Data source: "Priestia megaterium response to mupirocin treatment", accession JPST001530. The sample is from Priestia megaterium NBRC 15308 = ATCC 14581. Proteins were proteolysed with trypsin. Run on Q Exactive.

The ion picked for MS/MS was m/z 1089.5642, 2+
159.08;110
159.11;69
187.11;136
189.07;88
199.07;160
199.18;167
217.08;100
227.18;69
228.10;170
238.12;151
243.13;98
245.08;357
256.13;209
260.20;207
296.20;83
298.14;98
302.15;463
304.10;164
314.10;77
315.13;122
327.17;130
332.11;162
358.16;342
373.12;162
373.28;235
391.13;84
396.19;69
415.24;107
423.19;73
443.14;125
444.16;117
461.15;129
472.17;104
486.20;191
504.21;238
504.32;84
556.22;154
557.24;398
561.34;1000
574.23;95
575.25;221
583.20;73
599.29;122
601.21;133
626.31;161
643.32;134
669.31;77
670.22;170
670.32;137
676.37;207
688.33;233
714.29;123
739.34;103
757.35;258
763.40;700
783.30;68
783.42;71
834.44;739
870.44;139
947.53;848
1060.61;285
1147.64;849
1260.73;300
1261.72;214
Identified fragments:
internal SA	159.08
a2	159.11
b2	187.11
internal GM	189.07
internal SE-H2O	199.07
internal LL-CO	199.18
internal SE	217.08
internal LL	227.18
internal EL	243.13
internal ED	245.08
b3-H2O	256.13
y2	260.20
internal GML	302.15
internal DGM	304.10
internal SED-H2O	314.10
b4-H2O	327.17
internal SED	332.11
internal DEL	358.16
y3	373.28
internal SDGM	391.13
internal GMLI	415.24
internal SEDE	461.15
y4	504.32
y5	561.34
y6	676.37
y7	763.40
y8	834.44
y9	947.53
y10	1060.61
y11	1147.64
y12	1260.73
Hits:
1. VSSASEDELLSILASDGMLIK - high
Modified residues: none; Calculated monoisotopic mass: 2177.1137 Da; Mass error: +0.1 ppm; Matched intensity: 64%; Backbone bonds with an ion: 12 of 20; Source protein: Transcriptional regulator, Spx/MgsR family protein (BG04_1994, A0A0B6AK15); Precursor neutral mass: 2177.114 Da; Order not shown by the fragments: V1-S2, S3-L9, I20-K21